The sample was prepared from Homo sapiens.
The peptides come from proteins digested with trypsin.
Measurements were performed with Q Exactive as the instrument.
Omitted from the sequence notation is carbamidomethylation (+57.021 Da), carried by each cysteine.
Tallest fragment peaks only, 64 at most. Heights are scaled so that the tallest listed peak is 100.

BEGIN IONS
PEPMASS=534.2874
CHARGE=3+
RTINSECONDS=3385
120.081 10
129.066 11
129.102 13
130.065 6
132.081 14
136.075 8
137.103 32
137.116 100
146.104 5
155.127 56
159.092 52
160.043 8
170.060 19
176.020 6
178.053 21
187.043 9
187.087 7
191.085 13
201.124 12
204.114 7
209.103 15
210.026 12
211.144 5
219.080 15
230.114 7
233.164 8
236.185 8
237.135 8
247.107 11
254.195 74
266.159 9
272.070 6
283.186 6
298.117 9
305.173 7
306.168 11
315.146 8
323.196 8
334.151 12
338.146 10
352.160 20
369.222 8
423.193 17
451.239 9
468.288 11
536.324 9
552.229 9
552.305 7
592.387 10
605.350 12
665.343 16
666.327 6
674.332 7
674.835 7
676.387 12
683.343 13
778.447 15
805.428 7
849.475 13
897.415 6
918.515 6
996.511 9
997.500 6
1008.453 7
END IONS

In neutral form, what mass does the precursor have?
That works out to 1599.840 Da: (m/z − 1.00728) × 3.

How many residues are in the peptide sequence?
A total of 13 residues.

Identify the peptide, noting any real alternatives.
- K[Label:13C(6)15N(2)]WQTMIEAHVDVK[Label:13C(6)15N(2)] (confidence 98%)

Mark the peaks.
137.116  y1-H2O
254.195  y2
155.127  y1
159.092  imm. W
352.160  HVD internal
683.343  b5
676.387  y6
605.350  y5
468.288  y4
306.168  b2-NH3
338.146  EAH internal
996.511  b8
236.185  y2-H2O
323.196  b2
369.222  y3
674.835  b11++ iso1
552.305  b4
674.332  b11++
805.428  y7
918.515  y8